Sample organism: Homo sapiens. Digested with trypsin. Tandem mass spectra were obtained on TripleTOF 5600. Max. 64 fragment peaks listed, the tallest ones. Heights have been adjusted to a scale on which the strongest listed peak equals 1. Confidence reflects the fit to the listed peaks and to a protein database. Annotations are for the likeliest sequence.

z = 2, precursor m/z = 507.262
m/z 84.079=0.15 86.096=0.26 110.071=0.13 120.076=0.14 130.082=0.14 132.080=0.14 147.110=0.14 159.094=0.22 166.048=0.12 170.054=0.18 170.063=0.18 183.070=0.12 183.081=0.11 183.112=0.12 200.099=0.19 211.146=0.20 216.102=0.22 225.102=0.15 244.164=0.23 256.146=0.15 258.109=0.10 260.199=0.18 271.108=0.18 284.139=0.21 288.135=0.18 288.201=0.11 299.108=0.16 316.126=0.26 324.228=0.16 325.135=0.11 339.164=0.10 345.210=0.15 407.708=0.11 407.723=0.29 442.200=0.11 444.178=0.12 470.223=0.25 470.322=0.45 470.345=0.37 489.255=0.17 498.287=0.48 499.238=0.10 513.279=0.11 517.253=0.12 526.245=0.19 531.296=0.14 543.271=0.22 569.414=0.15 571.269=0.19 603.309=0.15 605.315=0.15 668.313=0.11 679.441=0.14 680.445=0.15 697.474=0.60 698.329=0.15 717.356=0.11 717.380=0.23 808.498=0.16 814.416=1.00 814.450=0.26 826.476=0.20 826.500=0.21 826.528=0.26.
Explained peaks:
* 244.16 = y2+ +PK
* 345.21 = y3+ +T
* 531.30 = y4+ +W
* 717.38 = y5+ +W
* 814.42 = y6+ +P
* 407.72 = y6++
* 513.28 = y4-H2O+
* 159.09 = W immonium
Peptide matches:
1. AQPWWTPK	firm
Modifications: none | Chemical formula: C50H68N12O11 | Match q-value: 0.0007 | Organism: Homo sapiens